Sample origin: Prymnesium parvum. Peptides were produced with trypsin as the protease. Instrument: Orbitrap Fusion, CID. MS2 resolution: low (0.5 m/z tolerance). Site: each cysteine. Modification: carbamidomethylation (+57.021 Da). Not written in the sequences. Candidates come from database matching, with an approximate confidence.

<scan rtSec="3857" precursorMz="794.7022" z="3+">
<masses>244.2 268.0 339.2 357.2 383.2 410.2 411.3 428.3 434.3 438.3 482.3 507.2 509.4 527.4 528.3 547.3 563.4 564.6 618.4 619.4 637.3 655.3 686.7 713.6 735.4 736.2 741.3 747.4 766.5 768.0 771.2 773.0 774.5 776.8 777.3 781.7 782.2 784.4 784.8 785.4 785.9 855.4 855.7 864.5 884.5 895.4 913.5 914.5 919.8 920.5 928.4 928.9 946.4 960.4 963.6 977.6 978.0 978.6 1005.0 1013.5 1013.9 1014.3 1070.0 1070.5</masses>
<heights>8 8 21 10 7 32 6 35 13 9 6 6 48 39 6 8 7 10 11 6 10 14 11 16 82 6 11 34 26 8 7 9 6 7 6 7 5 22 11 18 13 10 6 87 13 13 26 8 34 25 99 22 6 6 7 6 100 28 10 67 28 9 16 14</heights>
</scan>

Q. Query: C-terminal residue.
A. Arginine, i.e. R.

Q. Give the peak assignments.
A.
244.2: b3
339.2: b4-H2O
357.2: b4
410.2: b5-H2O
411.3: b5-H2O M+1
428.3: b5
434.3: y4
507.2: y9++
509.4: b6-H2O
527.4: b6
528.3: b6 M+1
547.3: y5
563.4: b11++
618.4: y6
637.3: b7-H2O
655.3: b7
686.7: y12++
735.4: y13++
747.4: y7
766.5: b8-H2O
784.4: b8
855.4: y15-H2O++
864.5: y15++
884.5: y8
895.4: b9-H2O
913.5: b9
914.5: b9 M+1
928.4: y16++
978.0: y17++
1013.9: y18++
1070.0: y19++

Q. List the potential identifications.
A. AATLAVQEEPDEDEHEALSTAR (99%)

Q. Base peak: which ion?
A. mz=978.0; ion=y17++; description=the last 17 residues (VQEEPDEDEHEALSTAR), charge 2+

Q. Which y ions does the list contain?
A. y4, y5, y6, y7, y8, y9, y12, y13, y15, y16, y17, y18 and y19.